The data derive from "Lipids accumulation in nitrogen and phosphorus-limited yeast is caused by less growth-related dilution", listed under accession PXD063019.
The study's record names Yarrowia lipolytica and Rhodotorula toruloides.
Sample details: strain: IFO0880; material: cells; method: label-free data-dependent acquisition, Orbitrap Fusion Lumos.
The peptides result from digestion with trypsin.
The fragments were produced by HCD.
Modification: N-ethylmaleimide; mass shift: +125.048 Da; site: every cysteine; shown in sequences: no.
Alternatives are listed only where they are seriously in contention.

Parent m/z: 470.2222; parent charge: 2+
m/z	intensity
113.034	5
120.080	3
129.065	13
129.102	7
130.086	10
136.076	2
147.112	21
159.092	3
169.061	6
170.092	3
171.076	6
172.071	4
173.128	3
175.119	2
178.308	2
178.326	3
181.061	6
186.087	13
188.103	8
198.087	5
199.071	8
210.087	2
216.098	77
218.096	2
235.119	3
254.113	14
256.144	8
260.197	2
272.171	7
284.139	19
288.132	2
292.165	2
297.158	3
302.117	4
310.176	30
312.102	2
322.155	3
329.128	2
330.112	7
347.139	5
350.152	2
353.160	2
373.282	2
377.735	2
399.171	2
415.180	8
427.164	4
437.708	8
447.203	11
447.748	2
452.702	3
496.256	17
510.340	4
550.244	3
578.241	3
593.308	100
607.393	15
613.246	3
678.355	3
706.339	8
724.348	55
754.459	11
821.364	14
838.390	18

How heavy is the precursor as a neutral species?
Mass (neutral) 938.430 Da, computed as (m/z − 1.00728) × 2.

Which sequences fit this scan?
1. TNMPWYK [confident, 99%]

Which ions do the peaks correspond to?
129.102 = y1-H2O | 130.086 = y1-NH3 | 136.076 = immonium Y | 147.112 = y1 | 159.092 = immonium W | 188.103 = a2 | 198.087 = b2-H2O | 199.071 = b2-NH3 | 216.098 = b2 | 256.144 = internal PW-CO | 284.139 = internal PW | 292.165 = y2-H2O | 297.158 = y4++ | 310.176 = y2 | 322.155 = internal WY-CO | 329.128 = b3-H2O | 330.112 = b3-NH3 | 347.139 = b3 | 350.152 = internal WY | 415.180 = internal MPW | 427.164 = b4-NH3 | 447.203 = internal PWY | 496.256 = y3 | 578.241 = internal MPWY | 593.308 = y4 | 613.246 = b5-NH3 | 724.348 = y5 | 821.364 = y6-NH3 | 838.390 = y6

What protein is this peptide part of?
Elongation factor 1-alpha (AAT19DRAFT_12693, A0A2T0AH02, Rhodotorula toruloides), residues 204 to 210; the same sequence is also encoded elsewhere (other genes: 3).

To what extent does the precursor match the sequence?
The error is -2.3 ppm relative to the theoretical m/z of 470.2233.